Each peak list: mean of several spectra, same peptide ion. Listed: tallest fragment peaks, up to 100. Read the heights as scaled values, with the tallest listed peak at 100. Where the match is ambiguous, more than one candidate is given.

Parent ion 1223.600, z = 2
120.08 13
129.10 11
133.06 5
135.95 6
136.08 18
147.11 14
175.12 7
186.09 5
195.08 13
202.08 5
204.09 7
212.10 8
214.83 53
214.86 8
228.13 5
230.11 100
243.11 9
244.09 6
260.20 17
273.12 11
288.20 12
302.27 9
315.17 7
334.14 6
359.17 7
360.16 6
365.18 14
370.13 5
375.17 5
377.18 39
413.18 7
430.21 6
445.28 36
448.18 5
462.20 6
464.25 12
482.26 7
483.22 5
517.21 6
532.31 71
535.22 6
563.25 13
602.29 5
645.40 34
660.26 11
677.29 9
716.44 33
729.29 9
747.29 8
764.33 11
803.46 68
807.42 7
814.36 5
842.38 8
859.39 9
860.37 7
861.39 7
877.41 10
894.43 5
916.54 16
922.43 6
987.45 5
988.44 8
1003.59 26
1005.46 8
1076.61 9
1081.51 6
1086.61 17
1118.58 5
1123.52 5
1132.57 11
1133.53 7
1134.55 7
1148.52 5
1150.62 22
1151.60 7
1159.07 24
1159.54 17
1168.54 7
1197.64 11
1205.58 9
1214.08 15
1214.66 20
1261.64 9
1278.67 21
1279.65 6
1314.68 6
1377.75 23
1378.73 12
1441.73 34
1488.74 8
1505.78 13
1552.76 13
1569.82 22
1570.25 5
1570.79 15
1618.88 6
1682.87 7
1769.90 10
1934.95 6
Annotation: 147.11 (y1 +K) | 260.20 (y2 +I) | 445.28 (y4 +GQ) | 532.31 (y5 +S) | 645.40 (y6 +L) | 716.44 (y7 +A) | 803.46 (y8 +S) | 916.54 (y9 +L) | 1003.59 (y10 +S) | 1150.62 (y11 +M(ox)) | 1278.67 (y12 +Q) | 1441.73 (y13 +Y) | 1569.82 (y14 +Q) | 1682.87 (y15 +L) | 1769.90 (y16 +S) | 230.11 (b2 +TQ) | 377.18 (b3 +F) | 563.25 (b5 +AD) | 677.29 (b6 +N) | 764.33 (b7 +S) | 877.41 (b8 +L) | 1005.46 (b9 +Q) | 1168.54 (b10 +Y) | 129.10 (y1-H2O) | 1086.61 (y11-CH4SO) | 1261.64 (y12-NH3) | 1377.75 (y13-CH4SO) | 1505.78 (y14-CH4SO) | 1552.76 (y14-NH3) | 1618.88 (y15-CH4SO) | 212.10 (b2-H2O) | 359.17 (b3-H2O) | 360.16 (b3-NH3) | 430.21 (b4-H2O) | 660.26 (b6-NH3) | 747.29 (b7-NH3) | 859.39 (b8-H2O) | 860.37 (b8-NH3) | 987.45 (b9-H2O) | 988.44 (b9-NH3) | 186.09 (int. GQ) | 202.08 (int. NS) | 273.12 (int. SGQ) | 315.17 (int. NSL) | 334.14 (int. FAD) | 462.20 (int. QFAD) | 120.08 (imm. F) | 136.08 (imm. Y) | 861.39 (b8-NH3 13C)
Possible identities:
1. TQFADNSLQYQM(ox)SLSALSGQIK (confidence 99%)
Elemental formula: C105H168N28O37S; Explained intensity: 65%; From protein: Flagellar basal body rod protein FlgB (flgB, P0ABW9); Species: Escherichia coli

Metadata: The sample derives from Escherichia coli. Fragment ions were generated by HCD.